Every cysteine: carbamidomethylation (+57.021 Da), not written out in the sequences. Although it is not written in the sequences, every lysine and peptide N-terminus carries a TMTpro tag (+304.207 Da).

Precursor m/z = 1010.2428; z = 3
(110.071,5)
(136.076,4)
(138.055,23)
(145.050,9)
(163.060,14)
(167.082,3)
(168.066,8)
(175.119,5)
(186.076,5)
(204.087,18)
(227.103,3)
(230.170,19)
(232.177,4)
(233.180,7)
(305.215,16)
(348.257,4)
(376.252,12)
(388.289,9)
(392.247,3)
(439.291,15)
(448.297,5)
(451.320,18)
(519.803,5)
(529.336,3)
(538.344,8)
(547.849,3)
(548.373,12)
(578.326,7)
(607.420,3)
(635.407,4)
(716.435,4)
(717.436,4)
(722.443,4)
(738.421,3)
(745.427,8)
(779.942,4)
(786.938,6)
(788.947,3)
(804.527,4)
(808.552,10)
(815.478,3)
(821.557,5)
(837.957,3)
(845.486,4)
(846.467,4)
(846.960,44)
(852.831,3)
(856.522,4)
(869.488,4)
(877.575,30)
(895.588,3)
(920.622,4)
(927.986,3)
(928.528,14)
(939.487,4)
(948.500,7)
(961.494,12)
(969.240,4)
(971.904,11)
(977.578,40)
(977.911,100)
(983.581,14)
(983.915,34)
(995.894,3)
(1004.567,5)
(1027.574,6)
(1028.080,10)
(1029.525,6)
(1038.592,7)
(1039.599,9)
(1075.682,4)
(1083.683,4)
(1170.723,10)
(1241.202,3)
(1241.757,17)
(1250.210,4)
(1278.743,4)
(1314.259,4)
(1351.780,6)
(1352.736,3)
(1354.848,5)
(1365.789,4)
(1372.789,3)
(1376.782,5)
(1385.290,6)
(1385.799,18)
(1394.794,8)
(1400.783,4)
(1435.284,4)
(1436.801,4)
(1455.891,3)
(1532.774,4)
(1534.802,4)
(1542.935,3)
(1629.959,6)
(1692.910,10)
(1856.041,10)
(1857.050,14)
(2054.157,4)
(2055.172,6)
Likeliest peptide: AKS(+79.97)PTPESSTIASYVTLRK
Estimated confidence: 0.75
Not ruled out: AKSPT(+79.97)PESSTIASYVTLRK, probability 0.15
Protein: Pleckstrin homology domain-containing family A member 5 (PLEKHA5, Q9HAU0); Position in protein: 853-871; Species: Homo sapiens; Precursor neutral mass: 3027.707 Da
Annotation for the leading candidate: prec-H3PO4+++ 13C = 977.911, prec-H3PO4+++ = 977.578, b3-H3PO4 = 877.575, y1 = 451.320, y8 = 1241.757, whole tag = 305.215, b3-H3PO4++ = 439.291, y14++ = 928.528, y14 13C = 1857.050, b1 = 376.252, y7 = 1170.723, b2 = 808.552, y14 = 1856.041, y16++ 13C = 1028.080, b5-H3PO4++ = 538.344, b5-H2O++ = 578.326, y16++ = 1027.574, y16 13C = 2055.172, y12 = 1629.959, y9 = 1354.848, y4 = 821.557, prec-NH3+++ = 1004.567, a1 = 348.257, y6 = 1083.683, b11-H3PO4++ = 845.486, immonium Y = 136.076, y4-NH3 = 804.527, y16 = 2054.157, b5-H3PO4 = 1075.682, y5 = 920.622, y12++ = 815.478, b10-H3PO4++ = 788.947, y11 = 1542.935, y10 = 1455.891, b9-H3PO4++ = 738.421, y2 = 607.420

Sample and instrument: Sample from Homo sapiens. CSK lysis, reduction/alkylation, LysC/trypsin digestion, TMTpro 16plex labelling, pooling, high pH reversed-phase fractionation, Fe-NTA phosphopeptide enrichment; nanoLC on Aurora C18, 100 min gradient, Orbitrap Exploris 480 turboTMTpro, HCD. Conditions of this sample: strain: HEC-50B; material: cells; time: 12 days culture; extract: phosphopeptides (Fe-NTA enrichment); mixed conditions: wild type and MAPK14 knockout, 2D monolayer and 3D spheroid; fraction: 4. Protein cleavage by trypsin. The fragmentation method was HCD, and the measurements were made on Orbitrap Exploris 480.